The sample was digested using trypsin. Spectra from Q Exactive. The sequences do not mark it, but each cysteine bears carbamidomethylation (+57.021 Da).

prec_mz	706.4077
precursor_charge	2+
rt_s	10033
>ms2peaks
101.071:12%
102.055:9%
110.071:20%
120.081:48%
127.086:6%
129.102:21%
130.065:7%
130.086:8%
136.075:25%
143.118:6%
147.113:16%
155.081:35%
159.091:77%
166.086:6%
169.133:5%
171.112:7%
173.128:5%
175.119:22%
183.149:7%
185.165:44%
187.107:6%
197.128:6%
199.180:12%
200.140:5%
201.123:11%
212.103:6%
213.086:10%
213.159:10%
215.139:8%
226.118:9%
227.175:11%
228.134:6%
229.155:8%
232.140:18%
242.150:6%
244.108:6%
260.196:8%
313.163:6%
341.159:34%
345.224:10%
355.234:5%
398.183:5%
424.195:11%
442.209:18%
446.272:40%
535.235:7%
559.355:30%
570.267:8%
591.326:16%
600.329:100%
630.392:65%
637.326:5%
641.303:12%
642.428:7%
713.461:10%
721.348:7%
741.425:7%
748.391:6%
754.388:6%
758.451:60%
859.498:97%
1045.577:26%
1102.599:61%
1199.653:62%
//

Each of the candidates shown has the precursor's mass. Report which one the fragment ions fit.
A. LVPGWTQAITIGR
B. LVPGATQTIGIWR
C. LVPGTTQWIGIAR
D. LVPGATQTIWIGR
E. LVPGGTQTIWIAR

Pick A, LVPGWTQAITIGR.

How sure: almost certain
Annotated peaks: 600.329 [y11^2]; 859.498 [y8]; 159.091 [imm(W)]; 630.392 [y6]; 1199.653 [y11]; 1102.599 [y10]; 758.451 [y7]; 185.165 [a2]; 446.272 [y4]; 155.081 [internal-PG]; 341.159 [internal-PGW]; 559.355 [y5]; 1045.577 [y9]; 175.119 [y1]; 442.209 [internal-PGWT]; 232.140 [y2]; 591.326 [y11-H2O^2]; 101.071 [imm(Q)]; 641.303 [internal-PGWTQA]; 213.159 [b2]; 345.224 [y3]; 215.139 [internal-IT]; 570.267 [internal-PGWTQ]; 741.425 [y7-NH3]; 171.112 [internal-IG]; 143.118 [internal-IG-CO]; 127.086 [internal-PG-CO]; 244.108 [internal-GW]; 197.128 [internal-VP]; 169.133 [internal-VP-CO]